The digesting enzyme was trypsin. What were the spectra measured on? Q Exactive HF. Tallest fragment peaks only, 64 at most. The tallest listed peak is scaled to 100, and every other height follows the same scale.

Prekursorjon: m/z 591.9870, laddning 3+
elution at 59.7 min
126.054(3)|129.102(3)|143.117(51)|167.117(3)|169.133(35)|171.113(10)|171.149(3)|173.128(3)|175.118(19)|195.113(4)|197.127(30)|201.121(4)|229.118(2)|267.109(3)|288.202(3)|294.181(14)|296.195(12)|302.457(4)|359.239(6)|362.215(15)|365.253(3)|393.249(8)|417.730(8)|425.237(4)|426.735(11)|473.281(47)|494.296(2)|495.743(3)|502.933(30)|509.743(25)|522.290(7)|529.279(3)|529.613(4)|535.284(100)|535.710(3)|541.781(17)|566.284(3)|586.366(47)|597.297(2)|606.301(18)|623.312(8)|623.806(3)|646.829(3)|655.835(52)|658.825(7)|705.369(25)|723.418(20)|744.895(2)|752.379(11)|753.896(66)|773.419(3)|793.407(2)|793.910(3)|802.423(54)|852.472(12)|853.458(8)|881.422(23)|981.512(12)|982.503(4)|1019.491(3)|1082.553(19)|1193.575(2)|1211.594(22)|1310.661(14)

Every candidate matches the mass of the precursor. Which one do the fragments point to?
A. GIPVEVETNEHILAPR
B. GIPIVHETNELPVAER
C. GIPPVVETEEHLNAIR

Option C: GIPPVVETEEHLNAIR. Count of matched b and y ions: 4 for A, 4 for B and 20 for C.

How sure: 0.99
Fragment assignments:
175.118: y1
288.202: y2
359.239: y3
473.281: y4
586.366: y5
723.418: y6
362.215: y6²⁺
852.472: y7
426.735: y7²⁺
981.512: y8
1082.553: y9
541.781: y9²⁺
1211.594: y10
606.301: y10²⁺
1310.661: y11
655.835: y11²⁺
705.369: y12²⁺
753.896: y13²⁺
502.933: y13³⁺
802.423: y14²⁺
535.284: y14³⁺
171.113: b2
417.730: y7-H2O²⁺
1193.575: y10-H2O
597.297: y10-H2O²⁺
646.829: y11-H2O²⁺
744.895: y13-H2O²⁺
793.910: y14-NH3²⁺
143.117: a2
167.117: PP-CO internal
169.133: PV-CO internal
195.113: PP internal
197.127: PV internal
201.121: VE-CO internal
229.118: VE internal
267.109: EH internal
294.181: PPV internal
296.195: PVV internal
393.249: PPVV internal
425.237: PVVE internal
522.290: PPVVE internal